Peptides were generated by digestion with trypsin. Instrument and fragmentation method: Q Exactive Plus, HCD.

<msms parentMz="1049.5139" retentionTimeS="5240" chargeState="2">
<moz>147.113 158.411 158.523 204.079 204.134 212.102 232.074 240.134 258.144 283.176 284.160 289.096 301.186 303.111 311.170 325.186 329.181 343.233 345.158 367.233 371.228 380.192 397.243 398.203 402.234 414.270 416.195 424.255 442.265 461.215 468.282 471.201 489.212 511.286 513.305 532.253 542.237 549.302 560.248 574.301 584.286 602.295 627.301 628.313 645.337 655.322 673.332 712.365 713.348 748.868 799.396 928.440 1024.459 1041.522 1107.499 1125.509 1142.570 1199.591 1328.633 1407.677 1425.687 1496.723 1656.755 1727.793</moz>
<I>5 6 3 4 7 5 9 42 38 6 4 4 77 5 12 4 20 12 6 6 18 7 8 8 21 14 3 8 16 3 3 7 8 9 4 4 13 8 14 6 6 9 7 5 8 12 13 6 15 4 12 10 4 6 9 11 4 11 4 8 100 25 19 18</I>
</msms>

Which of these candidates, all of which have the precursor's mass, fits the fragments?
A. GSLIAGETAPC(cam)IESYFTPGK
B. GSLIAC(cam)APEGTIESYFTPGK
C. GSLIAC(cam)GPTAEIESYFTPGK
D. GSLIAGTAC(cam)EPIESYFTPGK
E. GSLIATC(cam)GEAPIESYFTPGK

Option B. Matching the b and y ions to the spectrum gives 14 for A, 23 for B, 17 for C, 14 for D and 14 for E.

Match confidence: near certain, 99%
Labelled peaks: 1425.687: y13; 301.186: y3; 240.134: b3-H2O; 258.144: b3; 1496.723: y14; 402.234: y4; 1656.755: y15; 1727.793: y16; 371.228: b4; 442.265: b5; 713.348: y13++; 414.270: a5; 673.332: b7; 343.233: a4; 799.396: y7; 655.322: b7-H2O; 1199.591: y11; 928.440: y8; 232.074: int(AC(cam)); 602.295: b6; 424.255: b5-H2O; 645.337: a7; 1407.677: y13-H2O; 549.302: y5; 627.301: int(PEGTIE); 204.134: y2; 712.365: y6; 574.301: a6; 584.286: b6-H2O; 283.176: y3-H2O; 1041.522: y9; 345.158: int(IAC(cam)); 147.113: y1; 303.111: int(AC(cam)A); 284.160: y3-NH3; 748.868: y14++; 204.079: int(AC(cam)-CO); 1328.633: y12; 1142.570: y10; 416.195: int(IAC(cam)A)